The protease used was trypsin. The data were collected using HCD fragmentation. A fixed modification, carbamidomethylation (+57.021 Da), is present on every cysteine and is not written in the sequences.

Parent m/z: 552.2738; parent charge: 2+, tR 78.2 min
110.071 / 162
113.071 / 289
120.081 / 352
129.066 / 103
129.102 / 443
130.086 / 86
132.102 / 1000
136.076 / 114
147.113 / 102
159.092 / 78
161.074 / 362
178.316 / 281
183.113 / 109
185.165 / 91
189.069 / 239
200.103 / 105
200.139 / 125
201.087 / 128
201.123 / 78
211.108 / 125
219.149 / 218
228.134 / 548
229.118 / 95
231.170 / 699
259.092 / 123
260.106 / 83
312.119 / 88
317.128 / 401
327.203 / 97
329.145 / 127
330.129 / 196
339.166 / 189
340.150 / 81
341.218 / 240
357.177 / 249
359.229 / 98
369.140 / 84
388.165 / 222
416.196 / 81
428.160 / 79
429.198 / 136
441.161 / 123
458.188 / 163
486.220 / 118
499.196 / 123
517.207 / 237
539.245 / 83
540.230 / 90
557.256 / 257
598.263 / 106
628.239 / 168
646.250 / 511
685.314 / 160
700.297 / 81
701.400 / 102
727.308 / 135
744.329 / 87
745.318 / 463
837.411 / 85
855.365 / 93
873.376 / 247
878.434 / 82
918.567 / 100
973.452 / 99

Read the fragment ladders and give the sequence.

Precursor neutral mass is 1102.533 Da (m/z 552.2738, charge state 2+).

The y series is read from the C-terminus and starts from water plus a proton (19.018):
y1 132.102: +113.084 = L/I
y2 231.170: +99.068 = V
y3 359.229: +128.059 = Q
How far from the last y ion to MH+? 744.31 = residues left unassigned

b series read N-terminus first; origin at a proton (1.007):
b2 189.069: +188.062 = a gap that could be G + M, or S + T
b3 317.128: +128.059 = Q
b4 388.165: +71.037 = A
b5 517.207: +129.042 = E
b6 646.250: +129.043 = E
b7 745.318: +99.068 = V
b8 873.376: +128.058 = Q
Interval from the last b ion to the full peptide (MH+ less H2O): 212.15 = a gap that could be L/I + V

So far the sequence reads [gap 188.062]QAEEVQVL, with masses in place of the unread parts. Each L may be isoleucine.

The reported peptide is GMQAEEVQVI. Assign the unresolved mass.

The gap of 188.062 is GM, calculated 188.062.
The peptide's calculated mass is 1102.533 Da.

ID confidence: 99%
Explained peaks: 132.102 y1+ | 161.074 a2+ | 189.069 b2+ | 200.103 int. QA | 200.139 int. VQ-CO | 201.087 int. AE | 201.123 int. EV-CO | 211.108 int. EV-H2O | 228.134 int. VQ | 229.118 int. EV | 231.170 y2+ | 259.092 int. EE | 260.106 int. MQ | 312.119 int. AEE-H2O | 317.128 b3+ | 327.203 int. VQV | 329.145 int. QAE | 330.129 int. AEE | 339.166 int. EVQ-H2O | 341.218 y3-H2O+ | 357.177 int. EVQ | 359.229 y3+ | 388.165 b4+ | 429.198 int. AEEV | 458.188 int. QAEE | 486.220 int. EEVQ | 499.196 b5-H2O+ | 517.207 b5+ | 628.239 b6-H2O+ | 646.250 b6+ | 727.308 b7-H2O+ | 745.318 b7+ | 855.365 b8-H2O+ | 873.376 b8+